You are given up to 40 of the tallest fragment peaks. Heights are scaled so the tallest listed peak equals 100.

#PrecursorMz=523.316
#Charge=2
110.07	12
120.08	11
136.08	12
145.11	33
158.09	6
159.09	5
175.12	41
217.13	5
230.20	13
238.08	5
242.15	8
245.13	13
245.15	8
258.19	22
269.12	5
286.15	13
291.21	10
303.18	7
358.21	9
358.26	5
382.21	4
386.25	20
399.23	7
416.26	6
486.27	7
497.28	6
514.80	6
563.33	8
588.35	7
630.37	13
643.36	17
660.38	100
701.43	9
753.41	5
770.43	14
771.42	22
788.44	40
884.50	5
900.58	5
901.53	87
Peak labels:
  175.12 y1 +R
  303.18 y2 +Q
  416.26 y3 +L
  563.33 y4 +F
  660.38 y5 +P
  788.44 y6 +Q
  258.19 b1 +(+144.10)-L
  386.25 b2 +Q
  630.37 b4 +PF
  158.09 y1-NH3
  286.15 y2-NH3
  399.23 y3-NH3
  643.36 y5-NH3
  771.42 y6-NH3
  230.20 a1
  358.26 a2
  514.80 p-NH3²⁺
  217.13 internal-PF-CO
  242.15 internal-LQ
  245.13 internal-PF
  358.21 internal-PFL
  486.27 internal-QPFL
  120.08 Imm-F
  145.11 whole tag
Possible peptides:
* (+144.10)-LQPFLQR	near certain
Modifications: an iTRAQ 4-plex tag on the N-terminus
Formula: C46[13C]3H80N13[15N]O11
Explained intensity: 68%
Backbone bonds with an ion: 6 of 6
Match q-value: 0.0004
Species: Mus musculus
Observed mass: 1044.617 Da
Residues whose order the peaks leave open: none

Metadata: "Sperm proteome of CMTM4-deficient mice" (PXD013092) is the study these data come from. Sample source (organism): Mus musculus. The sample: material: sperm; itraq mix: Cmtm4 knockout and wild type. For digestion, trypsin was used. The instrument was Q Exactive.